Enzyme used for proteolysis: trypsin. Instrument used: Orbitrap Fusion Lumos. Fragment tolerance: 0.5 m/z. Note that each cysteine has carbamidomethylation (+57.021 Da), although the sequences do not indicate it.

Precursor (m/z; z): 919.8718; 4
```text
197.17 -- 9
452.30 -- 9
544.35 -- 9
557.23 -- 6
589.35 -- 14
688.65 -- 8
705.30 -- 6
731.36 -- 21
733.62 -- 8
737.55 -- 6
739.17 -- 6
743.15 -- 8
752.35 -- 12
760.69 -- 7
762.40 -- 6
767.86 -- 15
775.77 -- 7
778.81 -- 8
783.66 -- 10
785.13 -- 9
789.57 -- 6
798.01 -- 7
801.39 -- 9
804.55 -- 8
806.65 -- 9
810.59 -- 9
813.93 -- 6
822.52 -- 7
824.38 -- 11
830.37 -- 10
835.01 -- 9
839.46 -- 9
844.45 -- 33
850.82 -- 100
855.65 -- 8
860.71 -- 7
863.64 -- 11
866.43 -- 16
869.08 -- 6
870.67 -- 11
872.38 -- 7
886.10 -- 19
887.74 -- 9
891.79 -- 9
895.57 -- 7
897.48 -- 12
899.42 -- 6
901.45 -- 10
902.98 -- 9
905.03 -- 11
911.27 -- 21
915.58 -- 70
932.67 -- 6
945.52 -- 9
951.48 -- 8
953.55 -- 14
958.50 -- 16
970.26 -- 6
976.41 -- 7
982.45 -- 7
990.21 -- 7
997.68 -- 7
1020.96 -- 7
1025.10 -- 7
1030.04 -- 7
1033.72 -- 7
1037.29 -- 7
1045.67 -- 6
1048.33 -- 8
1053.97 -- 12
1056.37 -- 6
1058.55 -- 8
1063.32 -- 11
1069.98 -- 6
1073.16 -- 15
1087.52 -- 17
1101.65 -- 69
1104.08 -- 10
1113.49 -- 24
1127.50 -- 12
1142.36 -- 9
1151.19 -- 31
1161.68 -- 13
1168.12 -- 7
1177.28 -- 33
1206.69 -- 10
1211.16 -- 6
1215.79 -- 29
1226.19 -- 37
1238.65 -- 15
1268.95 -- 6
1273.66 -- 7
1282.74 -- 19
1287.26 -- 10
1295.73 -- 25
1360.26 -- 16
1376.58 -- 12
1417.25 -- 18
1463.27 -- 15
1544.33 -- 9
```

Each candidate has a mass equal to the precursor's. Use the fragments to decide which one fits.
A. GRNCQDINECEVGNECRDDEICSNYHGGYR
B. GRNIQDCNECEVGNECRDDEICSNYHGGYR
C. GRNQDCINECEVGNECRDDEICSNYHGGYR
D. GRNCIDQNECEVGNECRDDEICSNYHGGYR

A, namely GRNCQDINECEVGNECRDDEICSNYHGGYR.

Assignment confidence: 0.99
Assigned peaks: 197.17: b2-NH3 | 452.30: y4 | 544.35: b9(2+) | 557.23: y9(2+) | 589.35: y5 | 731.36: b6 | 752.35: y6 | 767.86: y19(3+) | 844.45: b7 | 866.43: y7 | 915.58: precursor-H2O(4+) | 951.48: y15(2+) | 953.55: y8 | 958.50: b8 | 1073.16: y17(2+) | 1087.52: b9 | 1101.65: y18(2+) | 1104.08: b18(2+) | 1113.49: y9 | 1151.19: y19(2+) | 1161.68: b19(2+) | 1206.69: y20-H2O(2+) | 1215.79: y20(2+) | 1226.19: b20(2+) | 1273.66: b21-H2O(2+) | 1282.74: b21(2+) | 1295.73: y21(2+) | 1360.26: y22(2+) | 1376.58: b11 | 1417.25: y23(2+) | 1463.27: b24(2+)